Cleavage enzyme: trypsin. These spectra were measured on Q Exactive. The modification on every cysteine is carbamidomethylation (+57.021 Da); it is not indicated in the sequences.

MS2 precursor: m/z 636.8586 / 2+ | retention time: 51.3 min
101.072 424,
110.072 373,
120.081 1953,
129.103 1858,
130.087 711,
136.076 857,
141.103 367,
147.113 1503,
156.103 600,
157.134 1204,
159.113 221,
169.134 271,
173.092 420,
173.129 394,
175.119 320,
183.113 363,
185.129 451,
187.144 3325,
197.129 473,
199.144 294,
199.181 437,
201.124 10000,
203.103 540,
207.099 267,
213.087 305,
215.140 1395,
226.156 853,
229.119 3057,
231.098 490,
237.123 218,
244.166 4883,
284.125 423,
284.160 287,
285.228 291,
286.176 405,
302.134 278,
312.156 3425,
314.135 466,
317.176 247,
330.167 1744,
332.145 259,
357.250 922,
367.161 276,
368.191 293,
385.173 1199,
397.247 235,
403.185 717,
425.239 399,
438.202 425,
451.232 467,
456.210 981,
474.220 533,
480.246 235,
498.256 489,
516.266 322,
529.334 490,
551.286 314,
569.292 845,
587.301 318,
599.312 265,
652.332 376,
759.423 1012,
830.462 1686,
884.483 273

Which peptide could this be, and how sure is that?
DITLATETALPK (confidence 0.99)

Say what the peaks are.
129.103 y1-H2O, 130.087 y1-NH3, 147.113 y1, 157.134 internal-LA-CO, 173.092 internal-AT, 185.129 internal-LA, 187.144 internal-IT-CO, 197.129 internal-IT-H2O, 201.124 a2, 203.103 internal-TE-CO, 213.087 internal-TE-H2O, 215.140 internal-IT, 226.156 y2-H2O, 229.119 b2, 231.098 internal-TE, 244.166 y2, 284.125 internal-ATE-H2O, 286.176 internal-TLA, 302.134 internal-ATE, 312.156 b3-H2O, 314.135 internal-TET-H2O, 330.167 b3, 332.145 internal-TET, 357.250 y3, 403.185 internal-ATET, 425.239 b4-H2O, 529.334 y5, 759.423 y7, 830.462 y8

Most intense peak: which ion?
The peak at m/z 201.124 is a2: the first 2 residues (DI), charge 1+, minus CO.

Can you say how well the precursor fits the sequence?
The calculated m/z equals 636.8559; accordingly, the error equals +4.2 ppm.